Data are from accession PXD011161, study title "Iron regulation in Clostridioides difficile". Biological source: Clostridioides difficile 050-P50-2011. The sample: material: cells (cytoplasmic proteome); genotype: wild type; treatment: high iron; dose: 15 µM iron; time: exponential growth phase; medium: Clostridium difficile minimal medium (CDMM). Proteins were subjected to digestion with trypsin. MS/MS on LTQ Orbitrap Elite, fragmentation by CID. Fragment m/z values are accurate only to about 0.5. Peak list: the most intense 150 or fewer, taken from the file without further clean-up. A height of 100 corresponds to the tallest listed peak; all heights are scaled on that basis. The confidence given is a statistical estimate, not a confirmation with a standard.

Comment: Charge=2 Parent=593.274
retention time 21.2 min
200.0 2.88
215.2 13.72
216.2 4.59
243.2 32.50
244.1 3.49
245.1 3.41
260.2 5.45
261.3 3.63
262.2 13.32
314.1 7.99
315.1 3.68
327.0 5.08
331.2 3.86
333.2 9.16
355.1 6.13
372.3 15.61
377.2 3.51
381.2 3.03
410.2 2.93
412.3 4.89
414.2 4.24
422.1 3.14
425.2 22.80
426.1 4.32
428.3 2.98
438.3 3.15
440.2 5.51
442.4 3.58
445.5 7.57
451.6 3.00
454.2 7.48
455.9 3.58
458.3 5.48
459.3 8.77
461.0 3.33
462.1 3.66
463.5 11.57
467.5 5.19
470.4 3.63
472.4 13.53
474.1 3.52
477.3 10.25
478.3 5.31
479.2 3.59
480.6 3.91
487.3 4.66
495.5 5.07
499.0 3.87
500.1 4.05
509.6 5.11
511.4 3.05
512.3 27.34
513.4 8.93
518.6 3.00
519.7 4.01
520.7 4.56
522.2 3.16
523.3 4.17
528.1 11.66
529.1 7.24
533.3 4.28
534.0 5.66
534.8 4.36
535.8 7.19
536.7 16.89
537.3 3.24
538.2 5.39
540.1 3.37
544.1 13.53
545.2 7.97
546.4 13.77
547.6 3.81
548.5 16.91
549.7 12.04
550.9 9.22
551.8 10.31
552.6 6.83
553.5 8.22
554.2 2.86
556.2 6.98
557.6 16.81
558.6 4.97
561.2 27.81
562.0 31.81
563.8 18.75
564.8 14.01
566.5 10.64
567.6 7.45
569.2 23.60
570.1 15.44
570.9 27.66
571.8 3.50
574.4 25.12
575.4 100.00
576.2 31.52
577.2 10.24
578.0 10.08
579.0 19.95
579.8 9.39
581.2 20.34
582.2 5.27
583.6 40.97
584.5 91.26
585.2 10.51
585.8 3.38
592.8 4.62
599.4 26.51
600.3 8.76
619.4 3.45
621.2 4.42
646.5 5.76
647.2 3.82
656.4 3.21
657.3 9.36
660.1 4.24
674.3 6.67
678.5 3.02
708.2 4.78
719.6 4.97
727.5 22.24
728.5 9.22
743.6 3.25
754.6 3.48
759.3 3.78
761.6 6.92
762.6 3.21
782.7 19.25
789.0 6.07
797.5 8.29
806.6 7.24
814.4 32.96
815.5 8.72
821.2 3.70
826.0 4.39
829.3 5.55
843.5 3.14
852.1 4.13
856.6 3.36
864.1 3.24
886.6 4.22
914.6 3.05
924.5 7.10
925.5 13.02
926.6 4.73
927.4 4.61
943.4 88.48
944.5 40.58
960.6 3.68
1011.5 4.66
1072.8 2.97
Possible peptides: {"LEESQSSYSR": "confident"}
Chemical formula: C48H76N14O21; Calculated monoisotopic mass: 1184.5309 Da; Share of listed intensity explained: 34%; Bond coverage: 8 of 9
Ion assignments:
a2 215.2
b2 243.2
y2 262.2
b3 372.3
y3 425.2
y3+i 426.1
b4 459.3
y8^2 472.4
y4 512.3
y4+i 513.4
precursor-H2O^2 584.5
y5 599.4
y5+i 600.3
b6-H2O 656.4
b6-NH3 657.3
b6 674.3
y6 727.5
y6+i 728.5
y7 814.4
y7+i 815.5
b8 924.5
y8-H2O 925.5
y8-H2O+i 926.6
y8 943.4
y8+i 944.5
b9 1011.5